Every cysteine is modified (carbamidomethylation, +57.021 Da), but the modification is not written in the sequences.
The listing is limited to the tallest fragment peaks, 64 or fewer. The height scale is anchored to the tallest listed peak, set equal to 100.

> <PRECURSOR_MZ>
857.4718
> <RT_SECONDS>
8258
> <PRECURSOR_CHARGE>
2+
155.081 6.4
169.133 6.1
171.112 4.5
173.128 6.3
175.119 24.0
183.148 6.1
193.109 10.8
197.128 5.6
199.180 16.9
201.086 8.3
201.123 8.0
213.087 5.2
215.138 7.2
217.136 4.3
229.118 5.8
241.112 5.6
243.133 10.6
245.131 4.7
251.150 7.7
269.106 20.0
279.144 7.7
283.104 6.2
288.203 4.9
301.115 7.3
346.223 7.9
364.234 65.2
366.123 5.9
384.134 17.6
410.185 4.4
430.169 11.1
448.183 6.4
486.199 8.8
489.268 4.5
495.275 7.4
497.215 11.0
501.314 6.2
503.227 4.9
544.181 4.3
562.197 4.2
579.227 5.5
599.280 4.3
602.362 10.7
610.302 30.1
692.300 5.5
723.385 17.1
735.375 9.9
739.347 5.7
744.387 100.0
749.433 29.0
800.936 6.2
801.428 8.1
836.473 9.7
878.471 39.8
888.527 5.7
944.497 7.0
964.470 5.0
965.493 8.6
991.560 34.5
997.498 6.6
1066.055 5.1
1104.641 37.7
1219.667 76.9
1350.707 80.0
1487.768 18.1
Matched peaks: 175.12: y1 | 199.18: a2 | 201.12: int DL-CO | 215.14: int LE-CO | 229.12: int DL | 241.11: int HM-CO | 243.13: int LE | 251.15: int IH | 269.11: int HM | 288.20: y2 | 346.22: b3-H2O | 364.23: b3 | 384.13: int HMD | 495.28: b4 | 497.22: int IHMD | 602.36: y5 | 610.30: b5 | 723.39: b6 | 735.38: y12-H2O++ | 744.39: y12++ | 749.43: y6 | 800.94: y13++ | 836.47: b7 | 878.47: y7 | 991.56: y8 | 1104.64: y9 | 1219.67: y10 | 1350.71: y11 | 1487.77: y12
Top hit: IIHMDLLEFSNIIR
Estimated probability: 99%
Alternative assignments: nothing close
Mods: none
Chemical formula: C78H128N20O21S
Error: +0.4 ppm
Backbone bonds with an ion: 11 of 13
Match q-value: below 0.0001
Protein match: GDP-mannose 4,6-dehydratase (rfbD, O67175)
Location: 56-69
Protein's organism: Aquifex aeolicus
Observed mass: 1712.929 Da
Order not fixed by the main ion series: S10-I12

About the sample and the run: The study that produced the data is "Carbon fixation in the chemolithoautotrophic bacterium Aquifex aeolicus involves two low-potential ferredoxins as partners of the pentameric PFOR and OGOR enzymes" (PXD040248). The sample was prepared from Aquifex aeolicus. Recorded for this sample: strain: VF5; material: cells; medium: SME mineral medium with thiosulfate under H2/CO2; time: late exponential phase; extract: total protein extract (5% SDS), S-Trap digestion. Digestion protease: trypsin. MS2 spectra: HCD, acquired on Q Exactive.